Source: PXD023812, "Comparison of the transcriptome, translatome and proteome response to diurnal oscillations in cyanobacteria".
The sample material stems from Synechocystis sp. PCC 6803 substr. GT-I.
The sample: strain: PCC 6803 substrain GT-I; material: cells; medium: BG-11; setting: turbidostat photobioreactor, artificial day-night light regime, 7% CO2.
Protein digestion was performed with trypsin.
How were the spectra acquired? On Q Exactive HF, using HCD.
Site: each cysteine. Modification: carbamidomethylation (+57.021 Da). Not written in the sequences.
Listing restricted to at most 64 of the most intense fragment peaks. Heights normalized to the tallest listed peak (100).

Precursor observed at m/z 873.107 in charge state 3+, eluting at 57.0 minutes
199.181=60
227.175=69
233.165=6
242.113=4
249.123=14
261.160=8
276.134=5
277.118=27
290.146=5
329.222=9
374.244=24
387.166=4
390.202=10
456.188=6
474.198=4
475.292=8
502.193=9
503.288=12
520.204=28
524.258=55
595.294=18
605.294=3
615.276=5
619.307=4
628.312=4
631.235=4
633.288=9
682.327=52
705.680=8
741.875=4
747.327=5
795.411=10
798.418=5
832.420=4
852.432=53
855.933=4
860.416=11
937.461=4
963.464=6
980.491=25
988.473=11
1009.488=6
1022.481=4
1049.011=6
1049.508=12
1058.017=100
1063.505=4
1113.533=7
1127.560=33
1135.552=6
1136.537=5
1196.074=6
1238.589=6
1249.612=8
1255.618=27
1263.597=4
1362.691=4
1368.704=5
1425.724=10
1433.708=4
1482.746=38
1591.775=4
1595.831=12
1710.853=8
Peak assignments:
- y2 +DR, 290.146
- y4 +PH, 524.258
- y5 +A, 595.294
- y6 +S, 682.327
- y7 +I, 795.411
- y8 +G, 852.432
- y9 +Q, 980.491
- y10 +F, 1127.560
- y11 +Q, 1255.618
- y11²⁺, 628.312
- y12 +I, 1368.704
- y13 +G, 1425.724
- y14 +G, 1482.746
- y14²⁺, 741.875
- y15 +I, 1595.831
- y15²⁺, 798.418
- y16 +D, 1710.853
- y16²⁺, 855.933
- y17²⁺ +Y, 937.461
- y19²⁺ +GS, 1009.488
- y20²⁺ +P, 1058.017
- y22²⁺ +FE, 1196.074
- b2 +IL, 227.175
- b3 +F, 374.244
- b4 +E, 503.288
- b9, 1022.481
- b12 +IGG, 1249.612
- b13 +I, 1362.691
- y9-NH3, 963.464
- y11-NH3, 1238.589
- y11-H2O²⁺, 619.307
- y20-H2O²⁺, 1049.011
- y20-NH3²⁺, 1049.508
- y21-H2O²⁺, 1113.533
- a2, 199.181
- a4, 475.292
- LF-CO internal, 233.165
- PGS internal, 242.113
- FE-CO internal, 249.123
- LF internal, 261.160
- QF internal, 276.134
- FE internal, 277.118
- LFE internal, 390.202
- PGSYD internal, 520.204
- PGSYDI internal, 633.288
ID: ILFEPGSYDIGGIQFQGISAPHDR - 99%
Theoretical neutral mass: 2616.2973 Da
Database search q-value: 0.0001
Protein match: Slr2005 protein (slr2005, P73222)
Protein positions: 101-124
Measured neutral mass: 2616.299 Da
Residues whose order the peaks leave open: G6-S7, P21-H22, D23-R24